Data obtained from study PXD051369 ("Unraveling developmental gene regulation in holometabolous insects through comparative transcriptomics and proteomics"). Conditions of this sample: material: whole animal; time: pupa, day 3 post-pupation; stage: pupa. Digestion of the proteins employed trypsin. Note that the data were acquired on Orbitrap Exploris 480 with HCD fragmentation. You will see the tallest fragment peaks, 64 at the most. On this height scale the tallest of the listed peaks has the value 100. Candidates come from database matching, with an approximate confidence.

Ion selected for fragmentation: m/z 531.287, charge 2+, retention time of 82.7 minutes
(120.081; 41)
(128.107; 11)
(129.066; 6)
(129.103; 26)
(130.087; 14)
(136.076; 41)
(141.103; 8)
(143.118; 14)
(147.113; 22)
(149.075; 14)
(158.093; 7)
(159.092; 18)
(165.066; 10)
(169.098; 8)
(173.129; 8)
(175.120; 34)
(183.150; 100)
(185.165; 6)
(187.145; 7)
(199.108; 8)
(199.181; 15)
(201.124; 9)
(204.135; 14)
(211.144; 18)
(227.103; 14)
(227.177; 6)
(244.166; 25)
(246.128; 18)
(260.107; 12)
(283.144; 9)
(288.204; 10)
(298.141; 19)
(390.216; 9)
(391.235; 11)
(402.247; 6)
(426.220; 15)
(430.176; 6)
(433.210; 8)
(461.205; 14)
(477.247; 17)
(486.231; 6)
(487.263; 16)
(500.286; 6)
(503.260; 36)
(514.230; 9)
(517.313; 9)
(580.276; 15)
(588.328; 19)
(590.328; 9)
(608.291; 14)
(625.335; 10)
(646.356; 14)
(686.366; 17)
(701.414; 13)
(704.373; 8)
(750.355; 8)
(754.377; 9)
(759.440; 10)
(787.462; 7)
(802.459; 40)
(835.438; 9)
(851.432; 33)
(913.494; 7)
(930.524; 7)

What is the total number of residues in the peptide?
The peptide has 8 residues.

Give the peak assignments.
y1+ +R at 175.120 | y2+ +L at 288.204 | y3+ +N at 402.247 | y4+ +W at 588.328 | y5+ +I at 701.414 | y6+ +T at 802.459 | y7+ +Q at 930.524 | b2+ +MQ at 260.107 | y1-NH3+ at 158.093 | y7-NH3+ at 913.494 | Imm-W at 159.092

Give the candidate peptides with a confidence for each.
- MQTIWNLR [0.90]

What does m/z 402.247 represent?
The ion observed at m/z 402.247 is y3+. It represents the last 3 residues (NLR), charge 1+.